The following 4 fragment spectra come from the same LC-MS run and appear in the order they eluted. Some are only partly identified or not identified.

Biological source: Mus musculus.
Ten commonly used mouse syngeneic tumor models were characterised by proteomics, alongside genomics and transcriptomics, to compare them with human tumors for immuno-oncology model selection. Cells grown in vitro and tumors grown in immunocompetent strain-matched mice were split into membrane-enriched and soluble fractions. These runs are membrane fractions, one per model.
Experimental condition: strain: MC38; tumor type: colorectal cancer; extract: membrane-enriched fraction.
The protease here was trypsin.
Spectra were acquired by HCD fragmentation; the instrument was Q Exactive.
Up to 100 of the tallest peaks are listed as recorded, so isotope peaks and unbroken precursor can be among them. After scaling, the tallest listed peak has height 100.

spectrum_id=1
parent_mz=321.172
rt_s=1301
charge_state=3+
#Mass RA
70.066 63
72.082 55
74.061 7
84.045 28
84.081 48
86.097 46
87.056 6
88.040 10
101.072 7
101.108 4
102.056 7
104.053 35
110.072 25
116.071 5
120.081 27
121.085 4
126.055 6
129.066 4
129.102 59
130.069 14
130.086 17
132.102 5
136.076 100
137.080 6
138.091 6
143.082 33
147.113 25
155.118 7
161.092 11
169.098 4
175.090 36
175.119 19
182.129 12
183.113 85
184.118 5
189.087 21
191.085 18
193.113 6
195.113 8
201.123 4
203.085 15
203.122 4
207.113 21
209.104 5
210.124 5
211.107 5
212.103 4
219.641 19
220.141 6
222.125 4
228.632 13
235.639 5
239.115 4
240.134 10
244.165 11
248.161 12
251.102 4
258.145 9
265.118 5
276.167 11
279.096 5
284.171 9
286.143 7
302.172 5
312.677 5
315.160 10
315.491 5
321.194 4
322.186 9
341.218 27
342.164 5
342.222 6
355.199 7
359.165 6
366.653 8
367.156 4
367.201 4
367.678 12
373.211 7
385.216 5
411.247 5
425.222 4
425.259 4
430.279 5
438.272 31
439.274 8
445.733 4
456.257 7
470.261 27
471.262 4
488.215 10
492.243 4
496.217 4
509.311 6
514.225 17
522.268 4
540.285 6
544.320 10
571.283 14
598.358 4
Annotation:
- y1+ +K, 147.113
- y1++, 74.061
- y3+ +PE, 373.211
- y4+ +P, 470.261
- y5+ +K, 598.358
- y7++ +YE, 445.733
- b4+, 492.243
- y1-H2O+, 129.102
- y1-NH3+, 130.086
- y2-H2O+, 258.145
- y2-NH3++, 130.069
- y3-H2O+, 355.199
- b5-H2O+, 571.283
- b5-H2O++, 286.143
- a2+, 207.113
- imm P, 70.066
- imm E-H2O, 84.045
- imm K-NH3, 84.081
- imm K, 101.108
- imm E, 102.056
- imm Y, 136.076
- imm Y 13C, 137.080
- y4+ 13C, 471.262
Top candidate: AYEKPPEK
Probability: 70%

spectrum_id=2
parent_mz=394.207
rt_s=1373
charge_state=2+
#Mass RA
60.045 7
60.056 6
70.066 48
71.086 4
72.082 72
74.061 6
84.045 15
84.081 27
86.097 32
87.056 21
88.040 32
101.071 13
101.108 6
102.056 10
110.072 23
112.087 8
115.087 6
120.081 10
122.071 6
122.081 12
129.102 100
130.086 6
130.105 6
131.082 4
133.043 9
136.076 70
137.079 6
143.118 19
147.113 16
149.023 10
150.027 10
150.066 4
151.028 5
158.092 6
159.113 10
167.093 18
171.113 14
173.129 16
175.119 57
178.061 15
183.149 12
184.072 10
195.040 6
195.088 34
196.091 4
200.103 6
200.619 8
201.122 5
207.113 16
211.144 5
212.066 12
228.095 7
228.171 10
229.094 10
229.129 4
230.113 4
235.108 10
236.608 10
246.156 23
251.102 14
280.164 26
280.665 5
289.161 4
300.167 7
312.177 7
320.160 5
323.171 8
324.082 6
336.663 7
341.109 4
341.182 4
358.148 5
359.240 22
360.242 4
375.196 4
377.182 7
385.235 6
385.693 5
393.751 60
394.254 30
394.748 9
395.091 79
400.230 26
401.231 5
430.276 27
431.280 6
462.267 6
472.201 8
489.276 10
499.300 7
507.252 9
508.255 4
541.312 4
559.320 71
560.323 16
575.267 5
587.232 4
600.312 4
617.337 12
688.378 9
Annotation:
- y1+ +R, 175.119
- y2+ +A, 246.156
- y3+ +L, 359.240
- y4+ +A, 430.276
- y5+ +E, 559.320
- y5++, 280.164
- b2+ +NN, 229.094
- y1-NH3+, 158.092
- y2-NH3+, 229.129
- y5-H2O+, 541.312
- b2-NH3+, 212.066
- b3-NH3+, 341.109
- a1+, 87.056
- p-NH3++, 385.693
- imm E-H2O, 84.045
- imm L/I, 86.097
- imm E, 102.056
- imm R-NH3, 112.087
- y5++ 13C, 280.665
- y3+ 13C, 360.242
- y4+ 13C, 431.280
- y5+ 13C, 560.323
Top candidate: NNEALAR
Probability: 80%

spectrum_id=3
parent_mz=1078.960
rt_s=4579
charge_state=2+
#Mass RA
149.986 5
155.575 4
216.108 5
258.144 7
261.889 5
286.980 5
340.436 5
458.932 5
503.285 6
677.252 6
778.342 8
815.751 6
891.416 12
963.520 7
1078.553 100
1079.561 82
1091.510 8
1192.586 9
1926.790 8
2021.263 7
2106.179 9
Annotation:
- y4+, 503.285
- y7+ +C(cam)VE, 891.416
- y10+ +TSL, 1192.586
- y2-NH3+, 258.144
Top candidate: DNEDESSSTTSLC(cam)VEDIQK
Probability: 60%

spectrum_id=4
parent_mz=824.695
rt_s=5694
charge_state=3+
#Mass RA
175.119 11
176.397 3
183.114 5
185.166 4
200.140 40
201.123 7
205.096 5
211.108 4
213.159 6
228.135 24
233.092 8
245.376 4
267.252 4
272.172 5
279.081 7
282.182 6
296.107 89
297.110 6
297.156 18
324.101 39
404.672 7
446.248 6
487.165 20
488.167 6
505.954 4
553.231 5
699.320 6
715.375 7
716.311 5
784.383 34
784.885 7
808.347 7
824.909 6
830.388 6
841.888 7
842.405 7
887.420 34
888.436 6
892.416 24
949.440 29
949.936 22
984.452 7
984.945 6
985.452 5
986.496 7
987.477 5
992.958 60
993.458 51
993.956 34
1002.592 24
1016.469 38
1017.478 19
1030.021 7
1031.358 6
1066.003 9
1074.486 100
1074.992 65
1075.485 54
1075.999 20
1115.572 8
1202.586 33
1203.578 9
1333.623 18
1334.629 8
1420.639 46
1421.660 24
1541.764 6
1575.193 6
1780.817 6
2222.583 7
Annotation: -
Top candidate: none found